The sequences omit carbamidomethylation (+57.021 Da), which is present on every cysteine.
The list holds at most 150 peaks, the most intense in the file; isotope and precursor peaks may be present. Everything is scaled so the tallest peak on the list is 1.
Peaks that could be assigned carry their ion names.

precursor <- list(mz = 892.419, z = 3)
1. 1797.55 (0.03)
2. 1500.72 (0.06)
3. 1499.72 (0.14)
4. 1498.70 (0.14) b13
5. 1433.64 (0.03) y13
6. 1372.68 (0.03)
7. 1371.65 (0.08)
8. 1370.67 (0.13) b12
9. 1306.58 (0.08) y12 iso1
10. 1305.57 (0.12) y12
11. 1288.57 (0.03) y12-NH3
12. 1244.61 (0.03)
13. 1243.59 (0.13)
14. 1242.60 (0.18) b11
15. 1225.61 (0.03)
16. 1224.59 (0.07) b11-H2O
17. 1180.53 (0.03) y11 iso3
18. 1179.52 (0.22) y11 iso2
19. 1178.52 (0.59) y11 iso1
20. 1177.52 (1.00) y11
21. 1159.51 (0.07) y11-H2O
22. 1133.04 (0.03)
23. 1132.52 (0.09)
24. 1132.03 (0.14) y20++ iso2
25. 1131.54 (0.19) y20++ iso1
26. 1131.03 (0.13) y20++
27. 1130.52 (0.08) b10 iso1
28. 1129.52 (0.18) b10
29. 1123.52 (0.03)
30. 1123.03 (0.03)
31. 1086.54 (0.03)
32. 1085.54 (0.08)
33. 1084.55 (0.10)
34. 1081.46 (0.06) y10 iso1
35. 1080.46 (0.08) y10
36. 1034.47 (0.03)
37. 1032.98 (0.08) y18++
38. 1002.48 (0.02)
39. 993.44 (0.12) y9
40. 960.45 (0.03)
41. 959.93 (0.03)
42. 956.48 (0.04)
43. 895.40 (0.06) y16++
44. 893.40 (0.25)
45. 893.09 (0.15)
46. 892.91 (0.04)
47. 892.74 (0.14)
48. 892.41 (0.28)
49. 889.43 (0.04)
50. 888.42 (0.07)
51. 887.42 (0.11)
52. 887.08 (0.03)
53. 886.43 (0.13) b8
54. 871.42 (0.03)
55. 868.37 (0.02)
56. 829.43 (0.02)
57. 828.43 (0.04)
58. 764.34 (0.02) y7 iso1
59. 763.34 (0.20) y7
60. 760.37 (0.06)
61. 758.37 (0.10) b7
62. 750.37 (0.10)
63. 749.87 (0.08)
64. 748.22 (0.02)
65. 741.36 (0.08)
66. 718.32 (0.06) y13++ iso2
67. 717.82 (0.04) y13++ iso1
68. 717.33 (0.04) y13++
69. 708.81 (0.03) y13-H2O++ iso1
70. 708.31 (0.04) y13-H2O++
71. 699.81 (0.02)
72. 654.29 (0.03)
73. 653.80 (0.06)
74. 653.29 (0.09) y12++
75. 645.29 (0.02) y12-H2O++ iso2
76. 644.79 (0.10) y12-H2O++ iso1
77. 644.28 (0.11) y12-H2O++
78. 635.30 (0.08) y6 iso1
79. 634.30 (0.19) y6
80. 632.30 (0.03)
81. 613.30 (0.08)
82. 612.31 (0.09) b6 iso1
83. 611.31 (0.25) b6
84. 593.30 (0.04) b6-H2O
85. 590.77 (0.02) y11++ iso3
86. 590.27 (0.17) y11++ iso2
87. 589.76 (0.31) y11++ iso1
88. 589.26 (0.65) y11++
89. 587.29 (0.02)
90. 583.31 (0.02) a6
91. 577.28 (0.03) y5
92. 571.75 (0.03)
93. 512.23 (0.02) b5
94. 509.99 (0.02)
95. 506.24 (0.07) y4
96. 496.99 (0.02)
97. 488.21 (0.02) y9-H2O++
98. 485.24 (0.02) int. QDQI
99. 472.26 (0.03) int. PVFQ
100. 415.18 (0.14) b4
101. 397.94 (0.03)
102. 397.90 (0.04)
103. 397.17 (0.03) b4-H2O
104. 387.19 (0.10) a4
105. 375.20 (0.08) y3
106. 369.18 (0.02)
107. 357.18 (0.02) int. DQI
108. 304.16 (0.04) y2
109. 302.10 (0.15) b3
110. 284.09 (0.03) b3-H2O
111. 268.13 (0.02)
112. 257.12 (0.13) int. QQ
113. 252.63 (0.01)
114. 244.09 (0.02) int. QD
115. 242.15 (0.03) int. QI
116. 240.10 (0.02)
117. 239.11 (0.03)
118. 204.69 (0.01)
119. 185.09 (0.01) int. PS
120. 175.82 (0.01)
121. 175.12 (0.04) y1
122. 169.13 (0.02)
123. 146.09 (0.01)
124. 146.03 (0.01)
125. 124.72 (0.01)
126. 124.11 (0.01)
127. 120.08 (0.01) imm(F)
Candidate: EGDLPVFQDQIQQPSTEEGAMAER
ID confidence: firm
PTMs: none
Chemical formula: C112H175N31O43S
Calculated mass: 2674.2181 Da
Matched intensity: 70%
Backbone bonds with an ion: 19 of 23
Source protein: Coiled-coil domain-containing protein 40 (CCDC40, Q4G0X9)
Neutral mass: 2674.235 Da
Order not fixed by the main ion series: E1-D3, D9-Q10, T16-E17

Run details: The origin of the sample is Homo sapiens. Proteolytic enzyme: trypsin. The method of fragmentation was HCD.